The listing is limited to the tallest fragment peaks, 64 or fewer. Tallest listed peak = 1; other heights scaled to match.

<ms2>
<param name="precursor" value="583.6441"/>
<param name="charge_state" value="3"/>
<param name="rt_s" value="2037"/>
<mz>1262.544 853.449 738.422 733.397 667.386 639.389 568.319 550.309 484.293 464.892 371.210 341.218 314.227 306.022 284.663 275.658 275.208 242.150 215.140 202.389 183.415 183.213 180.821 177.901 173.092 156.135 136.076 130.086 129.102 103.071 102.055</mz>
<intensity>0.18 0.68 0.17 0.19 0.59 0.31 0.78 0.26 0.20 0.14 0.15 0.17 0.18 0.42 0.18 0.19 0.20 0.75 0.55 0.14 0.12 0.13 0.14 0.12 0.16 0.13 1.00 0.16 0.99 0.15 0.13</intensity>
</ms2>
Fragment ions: 102.055 = imm(E), 129.102 = y1-H2O, 130.086 = y1-NH3, 136.076 = imm(Y), 275.208 = y2, 275.658 = b5-H2O²⁺, 284.663 = b5²⁺, 550.309 = b5-H2O, 568.319 = b5, 639.389 = a6, 667.386 = b6, 733.397 = y6, 738.422 = b7, 853.449 = b8
Candidate: [Delta:H(2)C(2)]-VRQASVADYEETVKK (confidence 35%)

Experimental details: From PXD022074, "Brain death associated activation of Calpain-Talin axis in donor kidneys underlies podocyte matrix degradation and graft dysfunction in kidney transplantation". The origin of the sample is Homo sapiens. The study asks whether proteolytic degradation of podocyte cytoskeletal proteins in kidneys donated after brain death relates to post-transplant graft dysfunction. Pooled donor kidney biopsies from suboptimal and good outcome groups were separated by SDS-PAGE, and gel lanes were cut into slices for protein topography and migration analysis (PROTOMAP). Each pool was run in two aliquot lanes. Biopsies homogenised in RIPA with inhibitors; pools of five per outcome separated by SDS-PAGE, lanes cut into horizontal slices, in-gel reduction, alkylation and trypsin digestion; nano-UHPLC-MS/MS on Q Exactive HF, label-free. Experimental condition: run type: fraction series; material: kidney cortex biopsy, pooled; fraction: gel slice 13. Digested with trypsin. Acquired on Q Exactive HF.